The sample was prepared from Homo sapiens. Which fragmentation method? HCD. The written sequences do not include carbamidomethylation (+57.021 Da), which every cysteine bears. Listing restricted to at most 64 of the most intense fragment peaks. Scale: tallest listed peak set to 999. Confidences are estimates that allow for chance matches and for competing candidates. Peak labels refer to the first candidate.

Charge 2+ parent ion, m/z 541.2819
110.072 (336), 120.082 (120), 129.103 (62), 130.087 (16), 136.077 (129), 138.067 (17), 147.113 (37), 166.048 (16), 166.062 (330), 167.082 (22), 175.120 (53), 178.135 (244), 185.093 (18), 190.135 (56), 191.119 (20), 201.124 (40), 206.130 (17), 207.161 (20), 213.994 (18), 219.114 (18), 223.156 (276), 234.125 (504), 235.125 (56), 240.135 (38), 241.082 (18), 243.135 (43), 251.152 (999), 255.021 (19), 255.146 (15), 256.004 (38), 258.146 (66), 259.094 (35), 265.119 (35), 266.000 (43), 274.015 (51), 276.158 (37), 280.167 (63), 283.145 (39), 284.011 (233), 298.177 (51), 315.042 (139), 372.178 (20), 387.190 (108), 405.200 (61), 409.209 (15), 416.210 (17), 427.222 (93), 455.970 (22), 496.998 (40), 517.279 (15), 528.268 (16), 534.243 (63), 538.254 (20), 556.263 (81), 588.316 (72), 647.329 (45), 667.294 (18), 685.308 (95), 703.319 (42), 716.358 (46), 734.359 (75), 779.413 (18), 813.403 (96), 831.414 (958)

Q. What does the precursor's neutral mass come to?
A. The value is 1080.549 Da, the product of (m/z − 1.00728) and 2.

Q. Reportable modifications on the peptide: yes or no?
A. Modifications to report: none.

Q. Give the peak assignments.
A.
m/z 110.072: imm H
m/z 129.103: y1-H2O
m/z 130.087: y1-NH3
m/z 147.113: y1
m/z 167.082: int PS-H2O
m/z 185.093: int PS
m/z 201.124: int SL
m/z 223.156: a2
m/z 241.082: int EE-H2O
m/z 243.135: int LE
m/z 251.152: b2
m/z 258.146: y2-H2O
m/z 259.094: int EE
m/z 276.158: y2
m/z 280.167: int PSL-H2O
m/z 298.177: int PSL
m/z 372.178: int LEE
m/z 387.190: y3-H2O
m/z 405.200: y3
m/z 416.210: y7²⁺
m/z 427.222: int PSLE
m/z 534.243: y4
m/z 556.263: int PSLEE
m/z 647.329: y5
m/z 685.308: int PSLEEE
m/z 734.359: y6
m/z 813.403: y7-H2O
m/z 831.414: y7

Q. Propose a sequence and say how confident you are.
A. LHPSLEEEK
Estimated probability: 0.99
Could also be: nothing close

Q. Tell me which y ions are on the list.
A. y1, y2, y3, y4, y5, y6 and y7.

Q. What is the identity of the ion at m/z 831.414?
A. Ion y7 is the peak at m/z 831.414: the last 7 residues (PSLEEEK), charge 1+.